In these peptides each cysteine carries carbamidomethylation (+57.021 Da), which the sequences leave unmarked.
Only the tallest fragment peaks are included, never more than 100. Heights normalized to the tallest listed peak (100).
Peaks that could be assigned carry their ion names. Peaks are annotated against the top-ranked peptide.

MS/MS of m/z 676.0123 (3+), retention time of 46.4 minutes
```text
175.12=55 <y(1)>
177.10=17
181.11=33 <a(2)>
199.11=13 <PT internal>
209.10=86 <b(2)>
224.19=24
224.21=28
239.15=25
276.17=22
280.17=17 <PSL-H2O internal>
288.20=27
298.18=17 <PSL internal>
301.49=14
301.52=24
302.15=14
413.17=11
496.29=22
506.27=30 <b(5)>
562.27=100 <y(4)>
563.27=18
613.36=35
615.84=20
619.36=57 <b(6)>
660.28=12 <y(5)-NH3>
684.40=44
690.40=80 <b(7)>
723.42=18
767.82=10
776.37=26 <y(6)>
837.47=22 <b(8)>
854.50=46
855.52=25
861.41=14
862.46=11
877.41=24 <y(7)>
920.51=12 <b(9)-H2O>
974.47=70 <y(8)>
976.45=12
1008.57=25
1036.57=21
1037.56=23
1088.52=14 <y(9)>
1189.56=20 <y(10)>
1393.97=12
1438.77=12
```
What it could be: {"HAPSLLAFTNPTVN[+0.9840]SYHR": 0.98}
Molecular formula: C91H136N26O27 | Precursor mass error: +4.1 ppm | Backbone bonds with an ion: 11 of 17 | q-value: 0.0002 | Observed mass: 2025.015 Da

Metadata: The sample was obtained from Streptomyces peucetius subsp. caesius. The sample was digested using trypsin. MS/MS on Q Exactive HF, fragmentation by HCD.